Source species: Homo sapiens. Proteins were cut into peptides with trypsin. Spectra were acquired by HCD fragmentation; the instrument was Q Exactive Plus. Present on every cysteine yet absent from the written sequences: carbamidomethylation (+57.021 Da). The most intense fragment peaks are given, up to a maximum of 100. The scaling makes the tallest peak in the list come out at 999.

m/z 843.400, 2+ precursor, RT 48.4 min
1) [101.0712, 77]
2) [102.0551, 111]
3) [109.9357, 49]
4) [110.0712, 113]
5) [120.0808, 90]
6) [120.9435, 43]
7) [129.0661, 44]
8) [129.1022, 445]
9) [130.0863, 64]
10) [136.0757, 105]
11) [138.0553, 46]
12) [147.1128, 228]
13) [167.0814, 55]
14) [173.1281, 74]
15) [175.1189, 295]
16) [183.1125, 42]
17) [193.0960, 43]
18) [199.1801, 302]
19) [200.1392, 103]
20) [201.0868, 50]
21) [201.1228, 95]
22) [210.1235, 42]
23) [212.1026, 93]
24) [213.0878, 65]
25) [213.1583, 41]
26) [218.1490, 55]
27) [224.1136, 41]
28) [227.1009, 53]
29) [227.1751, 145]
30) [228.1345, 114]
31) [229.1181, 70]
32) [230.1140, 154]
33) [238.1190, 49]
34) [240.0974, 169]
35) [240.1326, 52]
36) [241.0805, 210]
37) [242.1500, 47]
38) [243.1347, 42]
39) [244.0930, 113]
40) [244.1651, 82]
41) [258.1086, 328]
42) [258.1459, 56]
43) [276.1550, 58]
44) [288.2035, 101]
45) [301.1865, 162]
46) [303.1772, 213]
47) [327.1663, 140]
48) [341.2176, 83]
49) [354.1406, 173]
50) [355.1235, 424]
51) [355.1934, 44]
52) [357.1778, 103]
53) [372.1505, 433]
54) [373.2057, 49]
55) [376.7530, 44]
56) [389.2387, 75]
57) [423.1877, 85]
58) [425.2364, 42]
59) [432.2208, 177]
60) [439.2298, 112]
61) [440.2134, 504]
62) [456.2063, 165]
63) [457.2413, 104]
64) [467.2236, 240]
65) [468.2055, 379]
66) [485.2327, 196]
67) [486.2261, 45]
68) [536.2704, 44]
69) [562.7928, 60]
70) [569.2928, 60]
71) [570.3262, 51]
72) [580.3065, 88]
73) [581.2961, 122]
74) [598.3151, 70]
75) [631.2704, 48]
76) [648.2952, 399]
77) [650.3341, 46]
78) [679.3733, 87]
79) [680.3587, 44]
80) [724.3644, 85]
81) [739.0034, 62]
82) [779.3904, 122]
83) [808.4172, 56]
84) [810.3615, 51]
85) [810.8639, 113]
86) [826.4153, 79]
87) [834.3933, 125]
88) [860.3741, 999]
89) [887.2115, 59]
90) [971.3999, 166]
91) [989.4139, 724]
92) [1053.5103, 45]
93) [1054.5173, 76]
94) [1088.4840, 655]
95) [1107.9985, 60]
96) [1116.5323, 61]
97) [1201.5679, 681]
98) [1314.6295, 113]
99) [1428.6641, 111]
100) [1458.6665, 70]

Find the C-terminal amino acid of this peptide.
Arginine, R.

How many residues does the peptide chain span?
Its length is 14 residues.

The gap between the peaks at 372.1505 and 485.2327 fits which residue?
The match is leucine or isoleucine (L/I): gap 113.0822, residue mass 113.0841.

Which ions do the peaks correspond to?
y1+ 175.1189
y2+ 303.1772
y3+ 432.2208
y5+ 648.2952
y7+ 860.3741
y8+ 989.4139
y9+ 1088.4840
y10+ 1201.5679
b2+ 258.1086
b3+ 372.1505
b4+ 485.2327
b5+ 598.3151
y5-NH3+ 631.2704
y8-H2O+ 971.3999
b2-H2O+ 240.0974
b2-NH3+ 241.0805
b3-H2O+ 354.1406
b3-NH3+ 355.1235
b4-H2O+ 467.2236
b4-NH3+ 468.2055
b5-H2O+ 580.3065
b5-NH3+ 581.2961
b6-H2O+ 679.3733
b6-NH3+ 680.3587
b7-H2O+ 808.4172
a1+ 101.0712
a2+ 230.1140
a4+ 457.2413
a5+ 570.3262
prec-H2O++ 834.3933
int IL-CO 199.1801
int NI-CO 200.1392
int VE-CO 201.1228
int PD 213.0878
int LV 213.1583
int EP 227.1009
int IL 227.1751
int NI 228.1345
int VE 229.1181
int EN 244.0930
int NIL 341.2176
int ENI 357.1778
E immonium 102.0551

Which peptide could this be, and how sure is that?
QENILVEPDTDEQR
Probability correct: 99%

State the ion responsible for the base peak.
That's y7+ at m/z 860.3741, in other words the last 7 residues (PDTDEQR), charge 1+.

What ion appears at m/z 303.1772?
m/z 303.1772 is identified as y2+, representing the last 2 residues (QR), charge 1+.